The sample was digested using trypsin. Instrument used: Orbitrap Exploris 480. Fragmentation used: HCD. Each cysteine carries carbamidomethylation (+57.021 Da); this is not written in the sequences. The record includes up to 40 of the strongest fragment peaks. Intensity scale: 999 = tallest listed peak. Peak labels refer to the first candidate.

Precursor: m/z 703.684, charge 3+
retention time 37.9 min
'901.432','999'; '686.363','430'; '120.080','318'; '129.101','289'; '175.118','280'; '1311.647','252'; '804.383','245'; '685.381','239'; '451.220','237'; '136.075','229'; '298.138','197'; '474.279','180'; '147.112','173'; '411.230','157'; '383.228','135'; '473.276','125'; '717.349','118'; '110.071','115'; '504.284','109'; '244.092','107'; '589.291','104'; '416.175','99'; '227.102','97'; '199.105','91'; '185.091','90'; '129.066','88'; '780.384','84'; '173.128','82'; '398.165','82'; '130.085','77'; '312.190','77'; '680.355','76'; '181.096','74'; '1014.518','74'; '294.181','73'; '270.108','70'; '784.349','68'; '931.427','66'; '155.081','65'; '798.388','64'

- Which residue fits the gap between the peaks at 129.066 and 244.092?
  Delta = 115.026; match: aspartate (D) (residue mass 115.027).

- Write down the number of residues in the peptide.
  Length: 21 residues.

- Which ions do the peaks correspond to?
  175.118,y1 +R
589.291,y5
717.349,y6 +Q
804.383,y7 +S
901.432,y8 +P
451.220,y8^2
1014.518,y9 +L
1311.647,y12 +PEA
129.066,b2 +GA
244.092,b3 +D
416.175,b5 +TA
798.388,b9
398.165,b5-H2O
780.384,b9-H2O
181.096,PT-H2O internal
185.091,PS internal
199.105,PT internal
227.102,PE internal
294.181,PTL-H2O internal
298.138,APE internal
312.190,PTL internal
383.228,APTL internal

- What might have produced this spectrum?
  GADTAPTLAPEALPSQGEVER (very high)

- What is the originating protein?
  Proline-, glutamic acid- and leucine-rich protein 1 (PELP1, Q8IZL8), residues 1019 to 1039.

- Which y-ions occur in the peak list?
  y1, y5, y6, y7, y8, y9 and y12.